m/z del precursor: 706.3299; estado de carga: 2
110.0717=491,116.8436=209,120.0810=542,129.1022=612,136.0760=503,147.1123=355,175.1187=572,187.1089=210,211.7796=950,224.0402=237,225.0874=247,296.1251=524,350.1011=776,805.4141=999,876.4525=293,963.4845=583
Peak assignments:
175.1187 → y1+ +R
805.4141 → y7+
876.4525 → y8+ +A
963.4845 → y9+ +S
350.1011 → b3+ +SDM[Oxidation]
187.1089 → VS internal
120.0810 → Imm-F
Rank 1: SDM[Oxidation]VSAPGEFSIR
Confidence: 90%
Chemical formula: C59H94N16O22S
Calculated monoisotopic mass: 1410.6449 Da
Share of listed intensity explained: 49%
Bonds covered: 5 of 12
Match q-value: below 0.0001
Measured neutral mass: 1410.645 Da

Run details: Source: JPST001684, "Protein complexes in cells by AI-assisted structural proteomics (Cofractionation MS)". The specimen is from Bacillus subtilis subsp. subtilis str. 168. Sample details: strain: 168. Cleavage enzyme: trypsin. MS used: Q Exactive.